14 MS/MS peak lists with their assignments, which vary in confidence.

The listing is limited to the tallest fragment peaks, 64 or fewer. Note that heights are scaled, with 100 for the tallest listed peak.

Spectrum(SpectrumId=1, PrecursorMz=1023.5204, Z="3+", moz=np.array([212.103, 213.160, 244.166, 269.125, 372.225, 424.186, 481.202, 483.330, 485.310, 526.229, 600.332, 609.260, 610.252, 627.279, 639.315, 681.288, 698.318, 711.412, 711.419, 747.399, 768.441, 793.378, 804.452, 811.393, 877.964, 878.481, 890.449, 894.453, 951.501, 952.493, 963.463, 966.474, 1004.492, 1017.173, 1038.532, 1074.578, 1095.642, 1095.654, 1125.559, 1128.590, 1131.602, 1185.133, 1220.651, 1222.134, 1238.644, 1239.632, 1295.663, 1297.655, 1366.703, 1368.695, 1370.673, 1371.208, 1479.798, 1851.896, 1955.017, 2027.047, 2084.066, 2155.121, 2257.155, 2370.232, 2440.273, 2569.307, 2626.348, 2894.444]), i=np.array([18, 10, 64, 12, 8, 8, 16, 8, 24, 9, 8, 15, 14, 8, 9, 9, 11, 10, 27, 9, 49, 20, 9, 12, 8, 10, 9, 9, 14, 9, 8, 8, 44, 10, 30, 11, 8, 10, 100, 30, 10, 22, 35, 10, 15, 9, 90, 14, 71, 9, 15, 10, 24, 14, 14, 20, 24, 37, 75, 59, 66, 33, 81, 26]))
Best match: ATGPNGEALTAEEAFKLAGISSGFFDLQPK as its M+2 isotope (prob. 0.99)
Formula: C138H212N34O45 | Bonds covered: 24 of 29
Annotation: 212.103 (b3-H2O), 244.166 (y2), 269.125 (int. GPN), 372.225 (y3), 424.186 (b5-NH3), 481.202 (b6-NH3), 485.310 (y4), 600.332 (y5), 609.260 (b7-H2O), 610.252 (b7-NH3), 627.279 (b7), 681.288 (b8-NH3), 698.318 (b8), 747.399 (y6), 793.378 (b9-H2O), 804.452 (y15^2+), 811.393 (b9), 877.964 (y16^2+), 951.501 (y8), 1017.173 (prec-NH3^3+), 1038.532 (y9), 1125.559 (y10), 1128.590 (y21^2+), 1185.133 (y22^2+), 1220.651 (y23^2+), 1238.644 (y11), 1295.663 (y12), 1366.703 (y13), 1370.673 (y26^2+), 1479.798 (y14), 1955.017 (y18), 2084.066 (y19), 2155.121 (y20), 2440.273 (y23), 2569.307 (y24), 2626.348 (y25), 2894.444 (y28)

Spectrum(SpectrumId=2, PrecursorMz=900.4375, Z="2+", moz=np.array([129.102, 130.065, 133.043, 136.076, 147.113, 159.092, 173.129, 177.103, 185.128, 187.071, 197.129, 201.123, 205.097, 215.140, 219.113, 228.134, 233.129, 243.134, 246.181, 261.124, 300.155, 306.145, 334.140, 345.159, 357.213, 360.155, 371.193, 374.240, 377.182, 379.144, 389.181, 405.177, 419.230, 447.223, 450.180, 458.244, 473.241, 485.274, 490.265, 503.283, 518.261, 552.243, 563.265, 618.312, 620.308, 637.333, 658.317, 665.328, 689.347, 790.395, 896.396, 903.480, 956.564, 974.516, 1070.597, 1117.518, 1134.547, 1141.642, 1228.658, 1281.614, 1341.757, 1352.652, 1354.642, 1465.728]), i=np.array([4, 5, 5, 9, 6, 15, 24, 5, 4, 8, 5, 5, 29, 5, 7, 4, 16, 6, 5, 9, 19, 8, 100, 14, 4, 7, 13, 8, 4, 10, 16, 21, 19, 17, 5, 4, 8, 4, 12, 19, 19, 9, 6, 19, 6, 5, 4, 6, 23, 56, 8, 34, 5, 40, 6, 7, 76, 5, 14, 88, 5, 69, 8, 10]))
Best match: FGEIAFC(+57.02)AITADEQVK as its M+1 isotope (prob. 0.99)
Formula: C80H123N19O26S | Bonds covered: 14 of 15
Annotation: 129.102 (y1-H2O), 133.043 (imm C(cam)), 147.113 (y1), 177.103 (a2), 185.128 (int. IA), 187.071 (int. GE), 197.129 (int. IT-H2O), 205.097 (b2), 215.140 (int. IT), 219.113 (int. AF), 228.134 (int. QV), 243.134 (int. EI), 246.181 (y2), 300.155 (int. GEI), 306.145 (a3), 334.140 (b3), 345.159 (int. C(+57.02)AI), 357.213 (y3-NH3), 371.193 (int. GEIA), 374.240 (y3), 379.144 (int. AFC(+57.02)), 419.230 (a4), 447.223 (b4), 450.180 (int. AFC(+57.02)A), 485.274 (y4-H2O), 490.265 (a5), 503.283 (y4), 518.261 (b5), 618.312 (y5), 637.333 (a6), 665.328 (b6), 689.347 (y6), 790.395 (y7), 896.396 (b8), 903.480 (y8), 974.516 (y9), 1117.518 (y10-NH3), 1134.547 (y10), 1281.614 (y11), 1352.652 (y12), 1465.728 (y13)

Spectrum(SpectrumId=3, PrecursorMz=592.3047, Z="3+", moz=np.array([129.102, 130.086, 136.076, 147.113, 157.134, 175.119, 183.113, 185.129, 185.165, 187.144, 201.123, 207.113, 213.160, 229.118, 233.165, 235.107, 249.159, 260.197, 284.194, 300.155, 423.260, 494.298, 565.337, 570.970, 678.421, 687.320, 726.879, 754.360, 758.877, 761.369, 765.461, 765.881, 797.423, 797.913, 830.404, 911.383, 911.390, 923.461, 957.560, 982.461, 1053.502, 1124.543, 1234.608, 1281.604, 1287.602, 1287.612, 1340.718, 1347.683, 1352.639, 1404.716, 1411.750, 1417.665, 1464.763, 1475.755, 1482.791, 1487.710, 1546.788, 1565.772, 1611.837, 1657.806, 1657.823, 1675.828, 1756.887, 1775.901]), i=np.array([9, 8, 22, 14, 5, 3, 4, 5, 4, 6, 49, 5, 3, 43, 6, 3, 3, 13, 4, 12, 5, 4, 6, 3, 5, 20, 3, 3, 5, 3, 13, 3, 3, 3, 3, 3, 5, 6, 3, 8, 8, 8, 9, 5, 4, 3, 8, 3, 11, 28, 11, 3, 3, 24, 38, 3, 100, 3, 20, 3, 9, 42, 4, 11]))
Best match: no peptide assigned

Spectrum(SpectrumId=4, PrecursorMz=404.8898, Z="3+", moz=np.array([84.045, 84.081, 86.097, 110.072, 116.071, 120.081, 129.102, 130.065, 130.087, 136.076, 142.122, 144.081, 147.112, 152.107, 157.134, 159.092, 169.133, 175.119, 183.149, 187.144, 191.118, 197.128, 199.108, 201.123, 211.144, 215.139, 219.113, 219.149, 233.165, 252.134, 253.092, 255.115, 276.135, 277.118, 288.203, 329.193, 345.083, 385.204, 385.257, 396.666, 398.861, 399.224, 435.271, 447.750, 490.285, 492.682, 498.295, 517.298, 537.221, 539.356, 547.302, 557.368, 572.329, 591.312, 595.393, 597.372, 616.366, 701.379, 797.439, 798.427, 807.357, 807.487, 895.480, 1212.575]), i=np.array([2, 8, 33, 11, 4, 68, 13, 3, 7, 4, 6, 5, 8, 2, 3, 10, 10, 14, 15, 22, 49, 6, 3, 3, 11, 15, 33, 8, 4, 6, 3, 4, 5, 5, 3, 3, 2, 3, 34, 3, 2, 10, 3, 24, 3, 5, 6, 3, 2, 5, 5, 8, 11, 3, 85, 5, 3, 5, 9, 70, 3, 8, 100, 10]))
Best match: AFVPPQ(+0.98)HFIR (prob. 0.90)
Formula: C59H85N15O13 | Bonds covered: 8 of 9
Annotation: 86.097 (imm L/I), 110.072 (imm H), 120.081 (imm F), 169.133 (int. VP-CO), 175.119 (y1), 191.118 (a2), 197.128 (int. VP), 219.113 (b2), 288.203 (y2), 435.271 (y3), 572.329 (y4), 701.379 (y5), 798.427 (y6), 895.480 (y7)

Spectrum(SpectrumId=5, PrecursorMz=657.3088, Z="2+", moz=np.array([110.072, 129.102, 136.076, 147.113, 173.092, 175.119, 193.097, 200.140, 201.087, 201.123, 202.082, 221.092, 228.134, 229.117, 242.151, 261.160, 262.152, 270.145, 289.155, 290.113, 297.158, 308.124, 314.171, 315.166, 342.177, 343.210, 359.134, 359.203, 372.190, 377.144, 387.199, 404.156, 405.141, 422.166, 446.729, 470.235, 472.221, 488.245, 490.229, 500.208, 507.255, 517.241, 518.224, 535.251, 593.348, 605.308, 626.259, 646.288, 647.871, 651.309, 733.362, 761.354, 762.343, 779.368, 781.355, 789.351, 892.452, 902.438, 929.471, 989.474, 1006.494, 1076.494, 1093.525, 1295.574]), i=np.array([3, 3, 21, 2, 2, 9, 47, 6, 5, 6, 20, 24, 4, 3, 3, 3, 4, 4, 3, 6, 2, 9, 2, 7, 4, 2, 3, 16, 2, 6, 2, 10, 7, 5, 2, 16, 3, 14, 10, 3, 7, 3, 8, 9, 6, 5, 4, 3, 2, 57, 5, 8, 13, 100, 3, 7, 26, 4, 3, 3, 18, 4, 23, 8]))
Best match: GYSNIQYT(+27.99)PSR (prob. 0.90)
Formula: C57H84N16O20 | Bonds covered: 9 of 10
Annotation: 136.076 (imm Y), 175.119 (y1), 193.097 (a2), 200.140 (int. NI-CO), 202.082 (int. SN), 221.092 (b2), 228.134 (int. NI), 242.151 (int. IQ), 262.152 (y2), 290.113 (b3-H2O), 297.158 (int. SNI-H2O), 308.124 (b3), 315.166 (int. SNI), 342.177 (y3-NH3), 359.203 (y3), 404.156 (b4-H2O), 405.141 (b4-NH3), 422.166 (b4), 446.729 (y7^2+), 470.235 (y4-H2O), 488.245 (y4), 507.255 (a5), 517.241 (b5-H2O), 518.224 (b5-NH3), 535.251 (b5), 646.288 (b6-NH3), 651.309 (y5), 761.354 (y6-H2O), 762.343 (y6-NH3), 779.368 (y6), 892.452 (y7), 989.474 (y8-NH3), 1006.494 (y8), 1076.494 (y9-NH3), 1093.525 (y9)

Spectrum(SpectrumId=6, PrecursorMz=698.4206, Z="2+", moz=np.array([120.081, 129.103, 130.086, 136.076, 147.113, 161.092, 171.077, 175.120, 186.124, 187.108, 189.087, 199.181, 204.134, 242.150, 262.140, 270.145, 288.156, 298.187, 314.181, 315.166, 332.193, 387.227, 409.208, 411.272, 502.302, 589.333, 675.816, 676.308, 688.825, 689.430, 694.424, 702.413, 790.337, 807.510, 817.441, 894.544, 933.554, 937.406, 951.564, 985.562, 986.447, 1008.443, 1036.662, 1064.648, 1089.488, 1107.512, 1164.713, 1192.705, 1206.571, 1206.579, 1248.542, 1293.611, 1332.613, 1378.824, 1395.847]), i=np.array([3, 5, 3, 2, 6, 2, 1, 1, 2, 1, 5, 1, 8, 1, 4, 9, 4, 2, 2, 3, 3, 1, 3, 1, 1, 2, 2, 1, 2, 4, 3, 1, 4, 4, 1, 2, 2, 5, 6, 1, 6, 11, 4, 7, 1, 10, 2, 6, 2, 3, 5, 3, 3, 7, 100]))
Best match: (+27.99)-LRLPSVLSGLQGK (prob. 0.80)
Annotation: 129.103 (y1-H2O), 130.086 (y1-NH3), 147.113 (y1), 186.124 (y2-H2O), 187.108 (y2-NH3), 204.134 (y2), 298.187 (b2), 314.181 (y3-H2O), 315.166 (y3-NH3), 332.193 (y3), 387.227 (int. SVLS), 411.272 (b3), 502.302 (y5), 589.333 (y6), 694.424 (b6), 702.413 (y7), 807.510 (b7), 894.544 (b8), 933.554 (b9-H2O), 951.564 (b9), 985.562 (y10), 1064.648 (b10), 1164.713 (a11), 1192.705 (b11)

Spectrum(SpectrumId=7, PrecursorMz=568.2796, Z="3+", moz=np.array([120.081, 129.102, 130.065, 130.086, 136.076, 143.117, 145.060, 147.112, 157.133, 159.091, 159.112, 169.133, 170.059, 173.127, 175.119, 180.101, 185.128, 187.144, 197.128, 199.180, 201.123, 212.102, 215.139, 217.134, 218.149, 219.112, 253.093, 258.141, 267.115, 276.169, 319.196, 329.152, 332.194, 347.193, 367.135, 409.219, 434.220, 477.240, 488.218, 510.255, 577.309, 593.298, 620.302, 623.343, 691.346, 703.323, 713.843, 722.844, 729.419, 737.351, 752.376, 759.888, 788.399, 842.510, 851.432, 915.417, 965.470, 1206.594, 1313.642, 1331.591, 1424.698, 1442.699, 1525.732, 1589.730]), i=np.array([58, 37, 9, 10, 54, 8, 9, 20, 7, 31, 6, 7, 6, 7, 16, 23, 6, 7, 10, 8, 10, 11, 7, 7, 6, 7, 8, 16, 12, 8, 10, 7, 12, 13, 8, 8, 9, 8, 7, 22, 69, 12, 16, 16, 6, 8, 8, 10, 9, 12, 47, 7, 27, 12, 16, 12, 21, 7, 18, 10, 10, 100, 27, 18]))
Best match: SGLINHDPFTWDTAK as its M+1 isotope (prob. 0.99)
Formula: C77H112N20O24 | Bonds covered: 9 of 14
Annotation: 120.081 (imm F), 129.102 (y1-H2O), 130.086 (y1-NH3), 145.060 (b2), 147.112 (y1), 159.091 (imm W), 201.123 (y2-NH3), 218.149 (y2), 258.141 (b3), 319.196 (y3), 367.135 (int. NHD), 434.220 (y4), 620.302 (y5), 713.843 (y12-H2O^2+), 722.844 (y12^2+), 737.351 (b7), 965.470 (y8), 1331.591 (y11)

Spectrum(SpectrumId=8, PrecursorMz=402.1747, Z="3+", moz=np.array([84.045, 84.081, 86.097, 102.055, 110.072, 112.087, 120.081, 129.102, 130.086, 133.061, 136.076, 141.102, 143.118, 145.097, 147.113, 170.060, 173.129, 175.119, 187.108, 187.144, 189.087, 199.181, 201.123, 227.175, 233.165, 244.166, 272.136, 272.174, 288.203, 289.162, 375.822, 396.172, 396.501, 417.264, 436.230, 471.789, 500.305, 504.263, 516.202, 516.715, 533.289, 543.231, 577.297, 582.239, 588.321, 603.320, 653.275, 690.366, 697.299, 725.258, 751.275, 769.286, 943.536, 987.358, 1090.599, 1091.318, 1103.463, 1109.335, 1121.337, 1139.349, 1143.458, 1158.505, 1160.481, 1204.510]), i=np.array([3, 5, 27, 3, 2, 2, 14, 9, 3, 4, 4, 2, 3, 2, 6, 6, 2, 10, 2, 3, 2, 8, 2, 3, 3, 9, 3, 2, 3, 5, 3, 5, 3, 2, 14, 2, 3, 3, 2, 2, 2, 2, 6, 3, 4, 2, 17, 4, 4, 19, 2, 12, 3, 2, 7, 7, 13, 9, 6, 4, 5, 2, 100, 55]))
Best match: TAQALMDFNR + a calcium ion in place of two protons (+37.947 Da) (site open) (prob. 0.90)
Annotation: 84.045 (imm Q-NH3), 86.097 (imm L/I), 112.087 (imm R-NH3), 120.081 (imm F), 145.097 (a2), 175.119 (y1), 272.136 (y2-NH3), 289.162 (y2), 396.172 (prec-H2O^3+), 396.501 (prec-NH3^3+), 436.230 (y3), 516.715 (y8^2+), 543.231 (y9-H2O^2+), 751.275 (b7-H2O), 769.286 (b7), 1103.463 (y9), 1204.510 (prec)

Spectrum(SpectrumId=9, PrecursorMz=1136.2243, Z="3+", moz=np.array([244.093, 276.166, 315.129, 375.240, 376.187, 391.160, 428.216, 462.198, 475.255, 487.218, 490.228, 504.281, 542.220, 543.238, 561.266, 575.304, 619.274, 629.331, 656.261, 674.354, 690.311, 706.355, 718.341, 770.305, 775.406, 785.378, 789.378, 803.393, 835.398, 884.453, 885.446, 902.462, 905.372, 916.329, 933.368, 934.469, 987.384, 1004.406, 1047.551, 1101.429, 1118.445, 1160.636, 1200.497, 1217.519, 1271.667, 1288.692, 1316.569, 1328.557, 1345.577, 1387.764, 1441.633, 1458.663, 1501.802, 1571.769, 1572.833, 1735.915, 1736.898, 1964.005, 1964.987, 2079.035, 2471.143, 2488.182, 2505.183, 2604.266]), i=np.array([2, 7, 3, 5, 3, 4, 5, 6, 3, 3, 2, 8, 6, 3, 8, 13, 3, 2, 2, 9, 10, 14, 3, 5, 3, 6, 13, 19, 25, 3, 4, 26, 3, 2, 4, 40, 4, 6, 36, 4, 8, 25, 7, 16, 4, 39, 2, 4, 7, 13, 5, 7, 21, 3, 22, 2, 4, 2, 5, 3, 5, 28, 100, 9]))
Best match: IADQFVEVPGGTNNN(+0.98)NYANVQLIVEMAEVTR (prob. 0.35); alternatively IADQFVEVPGGTNNNN(+0.98)YANVQLIVEMAEVTR (prob. 0.25); alternatively IADQFVEVPGGTNN(+0.98)NNYANVQLIVEMAEVTR (prob. 0.20); alternatively IADQFVEVPGGTN(+0.98)NNNYANVQLIVEMAEVTR (prob. 0.10)
Annotation, taking the likeliest candidate: 244.093 (int. DQ), 276.166 (y2), 315.129 (int. ADQ), 375.240 (y3), 376.187 (int. FVE), 391.160 (int. DQF), 428.216 (b4), 462.198 (int. ADQF), 475.255 (int. FVEV), 490.228 (int. DQFV), 504.281 (y4), 575.304 (y5), 674.354 (b6), 706.355 (y6), 785.378 (b7-H2O), 803.393 (b7), 835.398 (y7), 884.453 (b8-H2O), 885.446 (b8-NH3), 902.462 (b8), 934.469 (y8), 1047.551 (y9), 1160.636 (y10), 1271.667 (y11-NH3), 1288.692 (y11), 1387.764 (y12), 1501.802 (y13), 1572.833 (y14), 1735.915 (y15), 1964.987 (y17), 2079.035 (y18), 2488.182 (y23-NH3), 2505.183 (y23), 2604.266 (y24)

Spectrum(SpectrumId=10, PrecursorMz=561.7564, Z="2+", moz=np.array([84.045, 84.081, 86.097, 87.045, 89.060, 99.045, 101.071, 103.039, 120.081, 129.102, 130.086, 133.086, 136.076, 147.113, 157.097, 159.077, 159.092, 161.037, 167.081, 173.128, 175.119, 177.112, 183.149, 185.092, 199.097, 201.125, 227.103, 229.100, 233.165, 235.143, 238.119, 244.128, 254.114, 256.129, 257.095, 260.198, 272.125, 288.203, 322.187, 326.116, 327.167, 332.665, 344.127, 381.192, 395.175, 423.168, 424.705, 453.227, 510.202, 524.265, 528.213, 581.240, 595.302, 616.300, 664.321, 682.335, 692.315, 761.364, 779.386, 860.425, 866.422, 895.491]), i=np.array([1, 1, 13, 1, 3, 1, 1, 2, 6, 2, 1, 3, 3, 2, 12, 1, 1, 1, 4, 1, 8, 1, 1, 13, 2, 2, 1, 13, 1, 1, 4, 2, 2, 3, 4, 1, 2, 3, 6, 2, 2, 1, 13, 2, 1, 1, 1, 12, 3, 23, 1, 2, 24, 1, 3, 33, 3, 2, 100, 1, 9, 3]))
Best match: C(+39.99)ISPSAAMFR (prob. 0.75)
Annotation: 86.097 (imm L/I), 120.081 (imm F), 157.097 (int. SP-CO), 159.077 (int. SA), 167.081 (int. SP-H2O), 173.128 (int. IS-CO), 175.119 (y1), 185.092 (int. SP), 201.125 (int. IS), 229.100 (a2), 238.119 (int. PSA-H2O), 254.114 (int. SPS-H2O), 256.129 (int. PSA), 257.095 (b2), 272.125 (int. SPS), 322.187 (y2), 326.116 (b3-H2O), 327.167 (int. PSAA), 332.665 (y6-H2O^2+), 344.127 (b3), 381.192 (y7-H2O^2+), 423.168 (b4-H2O), 424.705 (y8-H2O^2+), 453.227 (y3), 510.202 (b5-H2O), 524.265 (y4), 528.213 (b5), 581.240 (b6-H2O), 595.302 (y5), 664.321 (y6-H2O), 682.335 (y6), 779.386 (y7), 866.422 (y8)

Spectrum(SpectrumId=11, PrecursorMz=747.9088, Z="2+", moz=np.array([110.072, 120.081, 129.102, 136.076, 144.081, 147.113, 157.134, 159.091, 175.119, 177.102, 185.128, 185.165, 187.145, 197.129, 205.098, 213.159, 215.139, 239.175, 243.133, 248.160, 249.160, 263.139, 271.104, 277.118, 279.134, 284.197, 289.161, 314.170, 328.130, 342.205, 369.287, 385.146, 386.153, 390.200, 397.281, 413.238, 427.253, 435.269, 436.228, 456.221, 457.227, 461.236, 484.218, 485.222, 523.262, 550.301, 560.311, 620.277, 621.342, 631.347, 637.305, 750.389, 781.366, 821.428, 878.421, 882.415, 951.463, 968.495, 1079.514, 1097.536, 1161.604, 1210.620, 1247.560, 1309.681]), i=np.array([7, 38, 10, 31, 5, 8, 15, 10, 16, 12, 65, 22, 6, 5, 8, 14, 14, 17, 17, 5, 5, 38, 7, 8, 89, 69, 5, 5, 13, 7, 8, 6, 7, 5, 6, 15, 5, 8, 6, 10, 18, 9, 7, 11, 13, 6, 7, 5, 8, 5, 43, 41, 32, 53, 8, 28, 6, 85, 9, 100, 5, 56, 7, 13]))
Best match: LAVIEFAINSFNR as its M+1 isotope (prob. 0.99)
Formula: C69H108N18O19 | Bonds covered: 11 of 12
Annotation: 120.081 (imm F), 157.134 (a2), 175.119 (y1), 185.128 (b2), 185.165 (int. VI-CO), 213.159 (int. VI), 215.139 (int. IE-CO), 243.133 (int. IE), 277.118 (int. EF), 284.197 (b3), 289.161 (y2), 342.205 (int. VIE), 369.287 (a4), 390.200 (int. IEF), 397.281 (b4), 413.238 (int. AVIE), 436.228 (y3), 461.236 (int. IEFA), 523.262 (y4), 620.277 (y5-NH3), 637.305 (y5), 750.389 (y6), 821.428 (y7), 951.463 (y8-NH3), 968.495 (y8), 1097.536 (y9), 1210.620 (y10), 1309.681 (y11)

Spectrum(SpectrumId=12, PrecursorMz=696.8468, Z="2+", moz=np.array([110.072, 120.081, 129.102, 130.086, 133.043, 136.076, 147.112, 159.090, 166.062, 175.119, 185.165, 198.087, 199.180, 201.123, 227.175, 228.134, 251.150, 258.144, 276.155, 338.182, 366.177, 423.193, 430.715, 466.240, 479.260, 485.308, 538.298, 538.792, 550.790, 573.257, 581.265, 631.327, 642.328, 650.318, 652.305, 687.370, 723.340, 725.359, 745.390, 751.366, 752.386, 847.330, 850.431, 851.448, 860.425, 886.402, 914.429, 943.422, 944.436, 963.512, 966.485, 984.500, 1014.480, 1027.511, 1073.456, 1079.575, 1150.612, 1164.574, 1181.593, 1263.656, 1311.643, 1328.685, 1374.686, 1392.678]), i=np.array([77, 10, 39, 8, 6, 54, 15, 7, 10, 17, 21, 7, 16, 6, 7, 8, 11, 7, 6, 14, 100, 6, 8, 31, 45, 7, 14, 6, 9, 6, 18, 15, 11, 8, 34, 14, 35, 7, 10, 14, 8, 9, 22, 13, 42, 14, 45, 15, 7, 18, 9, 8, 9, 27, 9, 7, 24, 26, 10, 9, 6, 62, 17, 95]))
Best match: (+27.99)-SLHLYTLNM(+15.99)EK (prob. 0.80); alternatively S(+27.99)LHLYTLNM(+15.99)EK (prob. 0.05)
Annotation, taking the likeliest candidate: 110.072 (imm H), 129.102 (y1-H2O), 130.086 (y1-NH3), 136.076 (imm Y), 147.112 (y1), 201.123 (a2), 258.144 (y2-H2O), 276.155 (y2), 338.182 (a3), 366.177 (b3), 423.193 (y3), 479.260 (b4), 642.328 (b5), 650.318 (y5), 687.370 (y6-CH4SO), 725.359 (b6-H2O), 751.366 (y6), 850.431 (y7-CH4SO), 914.429 (y7), 963.512 (y8-CH4SO), 1027.511 (y8), 1164.574 (y9), 1392.678 (prec)

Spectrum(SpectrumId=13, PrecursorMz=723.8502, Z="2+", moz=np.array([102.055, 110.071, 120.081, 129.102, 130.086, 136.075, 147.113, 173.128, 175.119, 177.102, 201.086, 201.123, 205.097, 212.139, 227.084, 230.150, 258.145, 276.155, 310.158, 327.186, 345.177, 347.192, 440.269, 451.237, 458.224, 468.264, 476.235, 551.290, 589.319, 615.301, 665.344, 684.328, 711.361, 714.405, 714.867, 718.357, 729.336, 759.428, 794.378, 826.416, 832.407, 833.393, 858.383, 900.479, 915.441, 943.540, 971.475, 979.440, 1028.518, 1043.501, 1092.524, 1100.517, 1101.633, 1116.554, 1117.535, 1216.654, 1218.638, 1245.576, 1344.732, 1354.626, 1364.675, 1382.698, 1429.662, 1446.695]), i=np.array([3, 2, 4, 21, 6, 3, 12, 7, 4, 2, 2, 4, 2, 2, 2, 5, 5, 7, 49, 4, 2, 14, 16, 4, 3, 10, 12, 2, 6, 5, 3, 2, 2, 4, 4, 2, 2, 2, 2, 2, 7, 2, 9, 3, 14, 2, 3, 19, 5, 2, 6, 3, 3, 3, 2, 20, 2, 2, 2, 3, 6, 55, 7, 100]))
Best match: AIQADETLT(+27.99)EAEK (prob. 0.25); alternatively (+27.99)-AIQADETLTEAEK (prob. 0.10)
Annotation, taking the likeliest candidate: 102.055 (imm E), 129.102 (y1-H2O), 130.086 (y1-NH3), 147.113 (y1), 258.145 (y2-H2O), 276.155 (y2), 347.192 (y3), 458.224 (y4-H2O), 476.235 (y4), 718.357 (y6), 729.336 (b7), 971.475 (b9), 1100.517 (b10), 1446.695 (prec)

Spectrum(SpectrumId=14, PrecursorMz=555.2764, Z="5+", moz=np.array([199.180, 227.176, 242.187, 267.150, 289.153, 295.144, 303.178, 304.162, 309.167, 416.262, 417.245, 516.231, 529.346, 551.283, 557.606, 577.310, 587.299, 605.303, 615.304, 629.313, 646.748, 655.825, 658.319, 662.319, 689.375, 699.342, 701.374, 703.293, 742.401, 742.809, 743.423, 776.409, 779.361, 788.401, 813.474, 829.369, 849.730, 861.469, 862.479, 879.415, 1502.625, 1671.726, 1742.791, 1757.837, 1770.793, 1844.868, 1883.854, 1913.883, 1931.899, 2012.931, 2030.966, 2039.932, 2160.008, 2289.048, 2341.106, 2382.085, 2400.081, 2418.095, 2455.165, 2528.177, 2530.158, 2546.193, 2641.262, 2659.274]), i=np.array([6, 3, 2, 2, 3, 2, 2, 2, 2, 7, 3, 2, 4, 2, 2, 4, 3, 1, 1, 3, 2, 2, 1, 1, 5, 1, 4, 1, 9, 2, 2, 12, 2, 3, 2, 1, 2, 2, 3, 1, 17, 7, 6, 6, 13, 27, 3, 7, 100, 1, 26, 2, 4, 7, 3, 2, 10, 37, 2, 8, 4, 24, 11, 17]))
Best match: unknown

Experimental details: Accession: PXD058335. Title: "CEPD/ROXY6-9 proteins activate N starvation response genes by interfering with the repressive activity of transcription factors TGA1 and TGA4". The sample was taken from Arabidopsis thaliana. Digested with trypsin. The spectra were recorded on Q Exactive HF. Fragment m/z values are singly charged equivalents where a charge could be assigned, and as recorded otherwise.